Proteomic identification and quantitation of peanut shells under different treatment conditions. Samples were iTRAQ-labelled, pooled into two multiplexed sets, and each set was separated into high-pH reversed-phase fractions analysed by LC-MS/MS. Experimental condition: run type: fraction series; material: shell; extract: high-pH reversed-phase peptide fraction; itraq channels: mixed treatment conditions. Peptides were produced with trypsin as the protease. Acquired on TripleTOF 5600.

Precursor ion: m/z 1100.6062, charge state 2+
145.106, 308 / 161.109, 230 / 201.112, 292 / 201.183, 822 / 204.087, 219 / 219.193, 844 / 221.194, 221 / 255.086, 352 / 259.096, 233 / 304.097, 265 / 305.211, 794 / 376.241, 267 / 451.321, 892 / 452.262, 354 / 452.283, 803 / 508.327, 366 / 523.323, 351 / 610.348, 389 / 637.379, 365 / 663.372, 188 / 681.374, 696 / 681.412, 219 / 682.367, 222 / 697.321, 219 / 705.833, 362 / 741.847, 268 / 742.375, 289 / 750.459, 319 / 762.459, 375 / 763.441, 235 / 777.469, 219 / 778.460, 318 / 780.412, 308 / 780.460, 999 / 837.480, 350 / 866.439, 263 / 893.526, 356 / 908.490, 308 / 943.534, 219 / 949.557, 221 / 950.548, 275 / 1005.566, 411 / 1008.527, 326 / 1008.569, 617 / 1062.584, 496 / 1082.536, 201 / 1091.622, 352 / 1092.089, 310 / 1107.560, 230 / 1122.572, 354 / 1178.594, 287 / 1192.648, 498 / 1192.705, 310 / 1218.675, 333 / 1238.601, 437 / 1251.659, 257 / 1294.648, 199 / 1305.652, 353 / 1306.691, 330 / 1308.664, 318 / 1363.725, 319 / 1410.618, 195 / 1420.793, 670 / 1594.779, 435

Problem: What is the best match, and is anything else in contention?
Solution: (itraq8)-FASAVLDGGQISIEGK(itraq8) - 99%

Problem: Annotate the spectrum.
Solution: 305.211 [cleaved tag] | 451.321 [y1] | 452.283 [b1] | 523.323 [b2] | 610.348 [b3] | 637.379 [y3] | 663.372 [b4-18] | 681.374 [b4] | 750.459 [y4] | 762.459 [b5-18] | 780.460 [b5] | 893.526 [b6] | 1008.569 [b7] | 1091.622 [precursor-18^2] | 1192.705 [y9] | 1420.793 [y11]

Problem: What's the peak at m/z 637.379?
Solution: m/z 637.379: y3, the last 3 residues (EGK), charge 1+.

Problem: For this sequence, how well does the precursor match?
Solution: A theoretical m/z of 1100.6253 puts the error at -17.4 ppm.